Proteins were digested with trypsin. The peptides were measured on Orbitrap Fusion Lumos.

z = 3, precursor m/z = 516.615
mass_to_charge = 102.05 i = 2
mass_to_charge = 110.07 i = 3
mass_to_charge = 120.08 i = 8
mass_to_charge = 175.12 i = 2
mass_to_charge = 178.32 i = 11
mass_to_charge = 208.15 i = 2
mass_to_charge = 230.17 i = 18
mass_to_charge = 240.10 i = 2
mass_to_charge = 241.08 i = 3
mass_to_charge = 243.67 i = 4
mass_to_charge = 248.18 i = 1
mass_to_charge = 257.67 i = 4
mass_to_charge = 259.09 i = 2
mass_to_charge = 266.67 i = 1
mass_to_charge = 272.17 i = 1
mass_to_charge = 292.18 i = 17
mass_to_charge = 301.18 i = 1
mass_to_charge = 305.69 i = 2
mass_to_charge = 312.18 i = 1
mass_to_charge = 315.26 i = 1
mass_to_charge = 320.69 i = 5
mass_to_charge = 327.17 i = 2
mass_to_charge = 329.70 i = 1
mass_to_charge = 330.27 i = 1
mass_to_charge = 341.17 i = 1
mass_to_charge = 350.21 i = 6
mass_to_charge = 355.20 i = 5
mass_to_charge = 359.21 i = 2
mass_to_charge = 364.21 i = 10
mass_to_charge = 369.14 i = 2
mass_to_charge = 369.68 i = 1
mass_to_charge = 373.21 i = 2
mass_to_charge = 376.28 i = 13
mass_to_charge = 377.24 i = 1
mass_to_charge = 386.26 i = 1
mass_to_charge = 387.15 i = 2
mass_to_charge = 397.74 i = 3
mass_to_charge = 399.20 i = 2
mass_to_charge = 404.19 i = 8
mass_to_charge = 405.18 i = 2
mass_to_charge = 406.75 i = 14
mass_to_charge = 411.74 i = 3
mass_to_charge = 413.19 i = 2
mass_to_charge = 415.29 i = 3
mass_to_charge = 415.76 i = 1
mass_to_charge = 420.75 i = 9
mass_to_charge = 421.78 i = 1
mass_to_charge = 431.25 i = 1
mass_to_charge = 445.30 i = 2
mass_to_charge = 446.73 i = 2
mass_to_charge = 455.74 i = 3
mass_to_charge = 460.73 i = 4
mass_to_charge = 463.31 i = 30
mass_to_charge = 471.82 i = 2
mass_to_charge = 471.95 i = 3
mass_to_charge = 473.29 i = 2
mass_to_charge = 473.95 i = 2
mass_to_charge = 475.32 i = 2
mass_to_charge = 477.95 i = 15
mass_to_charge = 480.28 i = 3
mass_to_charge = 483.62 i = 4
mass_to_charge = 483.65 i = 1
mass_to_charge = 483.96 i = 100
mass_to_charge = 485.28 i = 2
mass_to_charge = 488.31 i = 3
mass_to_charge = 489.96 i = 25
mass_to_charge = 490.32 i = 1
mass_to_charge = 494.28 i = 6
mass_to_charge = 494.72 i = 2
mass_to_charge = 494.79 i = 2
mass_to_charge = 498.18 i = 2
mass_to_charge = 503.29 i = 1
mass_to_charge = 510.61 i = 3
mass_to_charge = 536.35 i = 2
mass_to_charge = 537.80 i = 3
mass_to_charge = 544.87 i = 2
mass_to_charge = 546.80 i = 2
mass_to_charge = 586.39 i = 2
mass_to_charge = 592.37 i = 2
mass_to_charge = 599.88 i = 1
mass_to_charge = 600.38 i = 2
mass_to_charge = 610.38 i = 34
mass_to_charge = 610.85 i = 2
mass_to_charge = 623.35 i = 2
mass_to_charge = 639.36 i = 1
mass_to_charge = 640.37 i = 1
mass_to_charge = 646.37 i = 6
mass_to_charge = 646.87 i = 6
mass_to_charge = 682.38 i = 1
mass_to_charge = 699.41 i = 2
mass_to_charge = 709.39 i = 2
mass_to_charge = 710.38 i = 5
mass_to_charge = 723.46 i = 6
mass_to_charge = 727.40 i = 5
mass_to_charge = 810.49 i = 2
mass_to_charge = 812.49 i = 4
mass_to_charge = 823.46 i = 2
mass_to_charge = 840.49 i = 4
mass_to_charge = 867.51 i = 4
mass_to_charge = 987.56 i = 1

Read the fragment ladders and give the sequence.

Neutral mass 1546.823 Da (precursor m/z 516.615, 3+).

y fragments, read from the C-terminus, starting with one water and one proton (19.018):
y1 376.28: +357.26 = K(+229.16)
y2 463.31: +87.03 = S
y3 610.38: +147.07 = F
y4 723.46: +113.08 = L/I
y5 810.49: +87.03 = S
y6 867.51: +57.02 = G
From the final y ion to the whole peptide (MH+): 680.32 = an unassigned stretch

So far the sequence reads [680.32]GSLFSK[+229.1629], with masses in place of the unread parts. I and L are not distinguished.

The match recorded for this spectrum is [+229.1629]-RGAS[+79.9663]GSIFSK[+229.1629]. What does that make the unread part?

- [+229.1629]-RGAS[+79.9663]: calculated 680.321, observed 680.32
Whole peptide: calculated 1546.827 Da, measured 1546.823.

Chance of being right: 0.99
Explained peaks:
120.08,imm F
230.17,intact tag
257.67,b(3)²⁺
292.18,b(4)-H3PO4²⁺
305.69,y(3)²⁺
320.69,b(5)-H3PO4²⁺
341.17,b(4)²⁺
364.21,b(6)-H3PO4²⁺
369.68,b(5)²⁺
376.28,y(1)
404.19,b(6)-H2O²⁺
413.19,b(6)²⁺
415.29,a(2)
420.75,b(7)-H3PO4²⁺
445.30,y(2)-H2O
460.73,b(7)-H2O²⁺
463.31,y(2)
483.96,precursor-H3PO4³⁺
494.28,b(8)-H3PO4²⁺
510.61,precursor-H2O³⁺
537.80,b(9)-H3PO4²⁺
592.37,y(3)-H2O
610.38,y(3)
640.37,b(5)-H3PO4
723.46,y(4)
727.40,b(6)-H3PO4
810.49,y(5)
840.49,b(7)-H3PO4
867.51,y(6)
987.56,b(8)-H3PO4